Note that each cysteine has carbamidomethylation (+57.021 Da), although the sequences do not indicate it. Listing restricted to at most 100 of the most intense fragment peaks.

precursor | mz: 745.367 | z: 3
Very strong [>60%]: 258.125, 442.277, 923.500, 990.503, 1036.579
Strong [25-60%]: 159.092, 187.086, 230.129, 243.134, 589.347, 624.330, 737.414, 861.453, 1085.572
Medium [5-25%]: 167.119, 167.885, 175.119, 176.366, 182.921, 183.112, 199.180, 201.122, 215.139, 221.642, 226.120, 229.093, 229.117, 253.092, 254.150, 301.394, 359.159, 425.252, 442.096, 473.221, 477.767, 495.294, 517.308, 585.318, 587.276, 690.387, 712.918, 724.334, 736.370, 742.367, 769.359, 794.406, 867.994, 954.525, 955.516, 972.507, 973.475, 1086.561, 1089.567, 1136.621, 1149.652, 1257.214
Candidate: AWIETWTEQVENGTFPGRI
Assignment confidence: 0.90
Mods: none
Calculated mass: 2233.0804 Da
Intensity explained: 47%
Bonds covered: 7 of 18
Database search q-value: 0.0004
Source protein: Cytochrome c oxidase subunit (NEMVEDRAFT_v1g236414, A7RJL7)
Protein positions: 64-82
Protein's organism: Nematostella vectensis
Precursor neutral mass: 2233.079 Da
Fragment ions:
- immonium W, 159.092
- internal VE-28, 201.122
- internal IE-28, 215.139
- y4^2, 221.642
- internal VE, 229.117
- a2, 230.129
- internal IE, 243.134
- b2, 258.125
- y4-17, 425.252
- y4, 442.277
- y5, 589.347
- y6, 690.387
- b6-18, 769.359
- y8, 861.453
- y9-18, 972.507
- y9-17, 973.475
- y9, 990.503
- y10, 1089.567

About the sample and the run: The specimen is from Nematostella vectensis. The protease here was trypsin. Acquisition instrument: Q Exactive. The peak lists were processed by MaxQuant, which moves fragments of known charge to their 1+ m/z.